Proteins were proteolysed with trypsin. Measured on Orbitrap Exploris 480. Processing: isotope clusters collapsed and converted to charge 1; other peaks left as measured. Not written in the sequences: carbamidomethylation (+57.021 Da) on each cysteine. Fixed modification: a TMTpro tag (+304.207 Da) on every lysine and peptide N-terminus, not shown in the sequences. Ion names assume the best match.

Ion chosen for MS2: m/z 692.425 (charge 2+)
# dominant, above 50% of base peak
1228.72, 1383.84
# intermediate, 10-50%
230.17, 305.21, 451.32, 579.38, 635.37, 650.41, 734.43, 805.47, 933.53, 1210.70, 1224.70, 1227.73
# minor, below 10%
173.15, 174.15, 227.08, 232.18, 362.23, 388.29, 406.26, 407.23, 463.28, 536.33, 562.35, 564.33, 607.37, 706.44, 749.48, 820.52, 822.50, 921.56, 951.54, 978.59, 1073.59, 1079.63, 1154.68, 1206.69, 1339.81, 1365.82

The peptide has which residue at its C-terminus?
K, lysine.

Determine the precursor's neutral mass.
It comes to 1382.835 Da, via (m/z − 1.00728) × 2.

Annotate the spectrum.
451.32 [y1 +K] | 579.38 [y2 +Q] | 650.41 [y3 +A] | 749.48 [y4 +V] | 820.52 [y5 +A] | 921.56 [y6 +T] | 978.59 [y7 +G] | 406.26 [b1 +T] | 463.28 [b2 +G] | 564.33 [b3 +T] | 635.37 [b4 +A] | 734.43 [b5 +V] | 805.47 [b6 +A] | 933.53 [b7 +Q] | 562.35 [y2-NH3] | 536.33 [a3] | 607.37 [a4] | 706.44 [a5] | 1383.84 [p] | 305.21 [intact tag]

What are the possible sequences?
TGTAVAQK
Match confidence: 0.99
Other possibilities: n/a

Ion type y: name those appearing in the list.
y1, y2, y3, y4, y5, y6 and y7.

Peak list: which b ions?
b1, b2, b3, b4, b5, b6 and b7.